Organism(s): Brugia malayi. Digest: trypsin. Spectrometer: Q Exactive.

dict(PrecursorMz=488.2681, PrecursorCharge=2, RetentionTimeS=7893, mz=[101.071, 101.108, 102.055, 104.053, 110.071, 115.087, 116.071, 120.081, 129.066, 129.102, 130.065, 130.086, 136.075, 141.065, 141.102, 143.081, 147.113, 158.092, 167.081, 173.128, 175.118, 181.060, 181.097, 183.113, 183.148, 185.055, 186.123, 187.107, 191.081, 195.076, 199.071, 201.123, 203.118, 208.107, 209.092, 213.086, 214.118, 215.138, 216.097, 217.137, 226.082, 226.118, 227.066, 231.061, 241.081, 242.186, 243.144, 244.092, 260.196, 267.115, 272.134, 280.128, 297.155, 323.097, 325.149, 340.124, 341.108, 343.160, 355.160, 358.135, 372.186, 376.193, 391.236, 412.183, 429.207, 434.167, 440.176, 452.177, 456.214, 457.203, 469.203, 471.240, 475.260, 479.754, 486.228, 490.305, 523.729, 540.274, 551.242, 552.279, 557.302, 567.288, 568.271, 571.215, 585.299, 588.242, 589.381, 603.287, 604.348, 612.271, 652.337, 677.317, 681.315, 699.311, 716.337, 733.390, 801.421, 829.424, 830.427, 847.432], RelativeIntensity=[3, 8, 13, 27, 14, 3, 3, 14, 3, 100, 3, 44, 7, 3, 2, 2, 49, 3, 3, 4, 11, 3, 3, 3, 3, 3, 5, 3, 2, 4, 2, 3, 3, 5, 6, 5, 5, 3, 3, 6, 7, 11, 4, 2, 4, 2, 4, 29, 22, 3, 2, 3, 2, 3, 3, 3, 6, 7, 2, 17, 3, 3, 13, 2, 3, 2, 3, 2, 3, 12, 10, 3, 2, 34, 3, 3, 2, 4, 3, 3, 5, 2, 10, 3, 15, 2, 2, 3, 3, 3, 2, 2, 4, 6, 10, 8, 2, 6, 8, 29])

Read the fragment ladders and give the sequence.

The precursor appears at m/z 488.2681 with charge 2+; its neutral mass is 974.522 Da.

With water plus a proton (19.018) as the starting point, the y ladder from the C-terminus reads:
y1 147.113: +128.095 = K
y2 260.196: +113.083 = L/I
y3 391.236: +131.040 = M
y4 490.305: +99.069 = V
y5 604.348: +114.043 = N
y6 733.390: +129.042 = E
y7 847.432: +114.042 = N
Final y -> MH+: 128.10 = K

Here is the b series, read from the N-terminus and starting from a proton (1.007):
b2 243.144: +242.137 = a gap that could be E + L/I, or K + N
b3 372.186: +129.042 = E
b4 486.228: +114.042 = N
b5 585.299: +99.071 = V
b6 716.337: +131.038 = M
b7 829.424: +113.087 = L/I
Interval from the last b ion to the full peptide (MH+ less H2O): 128.09 = K

Spectrum assigned to KNENVMLK (calc. 974.522 Da). Caveat: nothing in these steps tells L from I.

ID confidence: 99%
Annotated peaks: 101.108: a1 | 102.055: imm. E | 104.053: imm. M | 129.102: y1-H2O | 130.086: y1-NH3 | 147.113: y1 | 186.123: int(NV-CO) | 214.118: int(NV) | 216.097: int(NE-CO) | 226.082: int(NE-H2O) | 226.118: b2-NH3 | 242.186: y2-H2O | 243.144: b2 | 244.092: int(NE) | 260.196: y2 | 325.149: int(ENV-H2O) | 340.124: int(NEN-H2O) | 343.160: int(ENV) | 355.160: b3-NH3 | 358.135: int(NEN) | 372.186: b3 | 391.236: y3 | 457.203: int(NENV) | 469.203: b4-NH3 | 479.754: prec-NH3²⁺ | 486.228: b4 | 490.305: y4 | 557.302: a5 | 567.288: b5-H2O | 568.271: b5-NH3 | 585.299: b5 | 604.348: y5 | 699.311: b6-NH3 | 716.337: b6 | 733.390: y6 | 801.421: a7 | 829.424: b7 | 847.432: y7